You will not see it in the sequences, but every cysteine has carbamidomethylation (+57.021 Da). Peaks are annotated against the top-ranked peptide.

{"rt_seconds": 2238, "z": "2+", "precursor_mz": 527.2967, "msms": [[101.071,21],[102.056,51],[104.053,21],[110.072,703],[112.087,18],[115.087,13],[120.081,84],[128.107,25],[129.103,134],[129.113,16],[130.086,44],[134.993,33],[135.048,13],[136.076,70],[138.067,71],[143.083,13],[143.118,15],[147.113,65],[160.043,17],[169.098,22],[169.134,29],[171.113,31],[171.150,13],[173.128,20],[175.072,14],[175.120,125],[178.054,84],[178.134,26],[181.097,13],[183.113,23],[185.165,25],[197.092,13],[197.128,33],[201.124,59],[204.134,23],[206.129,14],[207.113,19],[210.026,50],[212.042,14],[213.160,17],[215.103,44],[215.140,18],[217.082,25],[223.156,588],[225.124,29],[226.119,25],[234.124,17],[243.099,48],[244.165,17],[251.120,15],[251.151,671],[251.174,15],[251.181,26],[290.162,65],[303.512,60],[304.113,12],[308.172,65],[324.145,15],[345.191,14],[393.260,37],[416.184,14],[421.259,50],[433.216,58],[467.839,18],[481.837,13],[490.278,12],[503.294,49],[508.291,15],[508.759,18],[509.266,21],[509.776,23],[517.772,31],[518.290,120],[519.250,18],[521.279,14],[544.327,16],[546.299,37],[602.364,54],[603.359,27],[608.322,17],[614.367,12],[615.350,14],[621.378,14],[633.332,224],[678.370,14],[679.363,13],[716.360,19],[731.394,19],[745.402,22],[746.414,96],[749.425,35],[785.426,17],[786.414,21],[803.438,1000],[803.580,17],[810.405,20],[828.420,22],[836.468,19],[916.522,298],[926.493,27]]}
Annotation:
- 110.072: imm. H
- 112.087: imm. R-NH3
- 129.113: imm. R
- 143.118: int LG-CO
- 171.113: int LG
- 173.128: int IS-CO
- 175.120: y1
- 183.113: int IS-H2O
- 201.124: int IS
- 223.156: a2
- 251.151: b2
- 290.162: b3-H2O
- 308.172: b3
- 393.260: a4
- 421.259: b4
- 433.216: y4
- 490.278: b5-H2O
- 508.291: b5
- 518.290: prec-H2O++
- 546.299: y5
- 603.359: b6-H2O
- 621.378: b6
- 633.332: y6
- 746.414: y7
- 785.426: y8-H2O
- 786.414: y8-NH3
- 803.438: y8
- 916.522: y9
Candidates, best first:
1. HLGISIGSNR (near certain, 99%)
Modified residues: none; Formula: C44H76N16O14; Monoisotopic mass: 1052.5727 Da; Mass error: +5.8 ppm; Explained intensity: 69%; Bond coverage: 7 of 9; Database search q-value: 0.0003; Source protein: Aldo/keto reductase (KB449_12090, A0ABT6TFU5); Location: 151-160; Neutral mass: 1052.579 Da; Order not shown by the fragments: G7-N9

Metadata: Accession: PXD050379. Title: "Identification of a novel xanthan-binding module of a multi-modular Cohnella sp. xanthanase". The sample is from Cohnella sp. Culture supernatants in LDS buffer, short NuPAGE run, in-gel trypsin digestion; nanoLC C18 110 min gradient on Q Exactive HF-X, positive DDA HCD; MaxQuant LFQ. Sample details: strain: 56 VKM B-36720; genome: JAZDQE000000000; material: culture supernatant (secretome); extract: in-gel tryptic digest. The proteins had been digested by trypsin. Fragmented using HCD.